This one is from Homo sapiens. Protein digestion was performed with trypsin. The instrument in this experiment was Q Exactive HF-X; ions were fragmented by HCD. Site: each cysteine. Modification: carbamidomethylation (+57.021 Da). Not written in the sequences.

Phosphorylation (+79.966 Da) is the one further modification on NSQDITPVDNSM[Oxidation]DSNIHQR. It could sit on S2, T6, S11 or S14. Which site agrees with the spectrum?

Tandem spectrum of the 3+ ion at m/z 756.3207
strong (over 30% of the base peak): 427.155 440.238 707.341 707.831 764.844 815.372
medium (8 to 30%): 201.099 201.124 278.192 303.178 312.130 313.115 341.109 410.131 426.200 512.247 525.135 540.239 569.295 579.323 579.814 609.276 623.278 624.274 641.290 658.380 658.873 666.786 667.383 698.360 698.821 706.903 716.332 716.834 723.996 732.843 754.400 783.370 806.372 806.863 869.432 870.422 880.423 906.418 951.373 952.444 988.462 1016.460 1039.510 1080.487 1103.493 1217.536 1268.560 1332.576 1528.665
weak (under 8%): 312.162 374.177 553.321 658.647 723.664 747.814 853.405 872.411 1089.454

The signal assigned to b4 at 525.135 and y14(2+) at 815.372 is compatible with S2 and not with T6. For y13(2+) at 764.844, y14(2+) at 815.372 and y11 at 1332.576, S2 gives a match and placement on S11 gives none. The observation of y6 at 754.400, y13(2+) at 764.844 and y14(2+) at 815.372 is consistent with S2 and inconsistent with S14. The modification is assigned to S2: NS[Phospho]QDITPVDNSM[Oxidation]DSNIHQR.

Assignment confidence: almost certain
Fragment ions: 764.84 y13(2+), 440.24 y3, 427.16 b4-H3PO4, 815.37 y14(2+), 732.84 y13-CH4SO(2+), 303.18 y2, 641.29 b6-H3PO4, 754.40 y6, 869.43 y7, 540.24 b5-H3PO4, 1016.46 y8, 783.37 y14-CH4SO(2+), 1332.58 y11, 312.13 b3-H3PO4, 952.44 b9-H3PO4, 609.28 y10(2+), 724.00 p-H3PO4(3+) iso1, 1217.54 y10, 806.37 y14-H2O(2+), 666.79 y11(2+), 1103.49 y9, 1268.56 y11-CH4SO, 426.20 PVDN internal, 525.14 b4, 806.86 y14-NH3(2+), 1528.67 y13, 553.32 y4, 723.66 p-H3PO4(3+)